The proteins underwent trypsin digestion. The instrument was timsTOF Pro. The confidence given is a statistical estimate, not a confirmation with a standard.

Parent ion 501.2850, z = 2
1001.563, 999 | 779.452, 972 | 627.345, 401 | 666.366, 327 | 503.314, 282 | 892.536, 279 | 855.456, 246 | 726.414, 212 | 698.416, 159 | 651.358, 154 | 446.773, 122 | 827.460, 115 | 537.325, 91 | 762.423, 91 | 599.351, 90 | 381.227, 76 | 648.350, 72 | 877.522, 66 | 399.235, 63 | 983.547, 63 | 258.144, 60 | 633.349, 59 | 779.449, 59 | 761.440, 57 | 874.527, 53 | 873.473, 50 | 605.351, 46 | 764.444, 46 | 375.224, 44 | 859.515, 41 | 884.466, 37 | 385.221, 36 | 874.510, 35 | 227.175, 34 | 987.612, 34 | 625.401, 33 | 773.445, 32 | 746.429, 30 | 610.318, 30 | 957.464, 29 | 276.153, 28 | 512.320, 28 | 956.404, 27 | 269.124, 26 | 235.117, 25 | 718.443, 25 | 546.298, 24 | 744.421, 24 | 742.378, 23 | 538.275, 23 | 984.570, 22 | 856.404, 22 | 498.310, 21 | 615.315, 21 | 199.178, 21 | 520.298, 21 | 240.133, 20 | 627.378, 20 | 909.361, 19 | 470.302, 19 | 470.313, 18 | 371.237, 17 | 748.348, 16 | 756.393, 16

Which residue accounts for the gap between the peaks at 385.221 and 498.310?
The gap equals 113.089 and corresponds to leucine or isoleucine (L/I), which has a residue mass of 113.084.

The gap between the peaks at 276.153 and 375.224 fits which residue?
The two peaks differ by 99.071; this matches valine (V), residue mass 99.068.

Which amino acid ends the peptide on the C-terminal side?
Residue: lysine (K).

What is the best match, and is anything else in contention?
VERLEVEK
Probability: 0.99

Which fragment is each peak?
prec+ (1001.56); b5+ (627.35); b7+ (855.46); b6+ (726.41); a6+ (698.42); a7+ (827.46); a5+ (599.35); y2-H2O+ (258.14); y3+ (375.22); b3+ (385.22); y6+ (773.45); b5-NH3+ (610.32); y2+ (276.15); b4+ (498.31)

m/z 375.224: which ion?
The signal at m/z 375.224 is annotated y3+: the last 3 residues (VEK), charge 1+.

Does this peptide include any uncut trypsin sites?
Yes, 1: after R3.

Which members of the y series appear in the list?
y2, y3 and y6.